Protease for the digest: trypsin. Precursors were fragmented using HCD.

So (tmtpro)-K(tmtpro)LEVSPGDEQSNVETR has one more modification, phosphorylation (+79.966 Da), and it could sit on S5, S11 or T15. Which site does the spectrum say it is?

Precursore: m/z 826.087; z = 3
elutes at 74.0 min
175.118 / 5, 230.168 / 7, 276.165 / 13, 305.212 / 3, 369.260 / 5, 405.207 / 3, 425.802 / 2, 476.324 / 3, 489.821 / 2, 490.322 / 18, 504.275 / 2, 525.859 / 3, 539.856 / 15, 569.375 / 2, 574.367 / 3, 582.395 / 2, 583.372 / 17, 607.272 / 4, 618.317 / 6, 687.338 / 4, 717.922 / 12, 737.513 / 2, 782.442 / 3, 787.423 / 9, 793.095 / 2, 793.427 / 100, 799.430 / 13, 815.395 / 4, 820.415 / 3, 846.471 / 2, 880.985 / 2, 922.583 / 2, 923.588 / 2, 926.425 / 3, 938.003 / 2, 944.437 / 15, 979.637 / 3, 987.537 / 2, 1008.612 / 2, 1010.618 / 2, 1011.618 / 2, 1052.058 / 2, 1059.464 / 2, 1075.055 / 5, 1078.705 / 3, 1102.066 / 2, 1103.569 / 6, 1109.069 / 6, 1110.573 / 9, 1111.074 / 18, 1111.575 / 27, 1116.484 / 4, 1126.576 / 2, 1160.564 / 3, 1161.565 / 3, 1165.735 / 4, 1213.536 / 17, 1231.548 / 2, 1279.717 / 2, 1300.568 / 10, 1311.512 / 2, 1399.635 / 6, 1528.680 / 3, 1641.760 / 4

So it is S11: (tmtpro)-K(tmtpro)LEVSPGDEQS(ph)NVETR. y2 at 276.165, y3 at 405.207 and y5 at 618.317 can be matched with the modification on S11, but not with it on T15. A modification at S11 accounts for b5++ at 583.372, b8++ at 717.922 and b5 at 1165.735, whereas one at S5 does not.

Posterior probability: 0.99
Peak identities: 175.12 y1 | 276.17 y2 | 405.21 y3 | 504.28 y4 | 618.32 y5 | 1311.51 y11 | 737.51 b1 | 369.26 b1++ | 425.80 b2++ | 979.64 b3 | 490.32 b3++ | 1078.71 b4 | 539.86 b4++ | 1165.74 b5 | 583.37 b5++ | 717.92 b8++ | 782.44 b9++ | 846.47 b10++ | 687.34 y6-H3PO4 | 815.40 y7-H3PO4 | 944.44 y8-H3PO4 | 1059.46 y9-H3PO4 | 1116.48 y10-H3PO4 | 1213.54 y11-H3PO4 | 607.27 y11-H3PO4++ | 1300.57 y12-H3PO4 | 1399.64 y13-H3PO4 | 1528.68 y14-H3PO4 | 1641.76 y15-H3PO4 | 574.37 b5-H2O++ | 880.99 b11-H3PO4++ | 938.00 b12-H3PO4++ | 987.54 b13-H3PO4++ | 1052.06 b14-H3PO4++ | 793.43 p-H3PO4+++ | 820.42 p-NH3+++ | 305.21 tag ion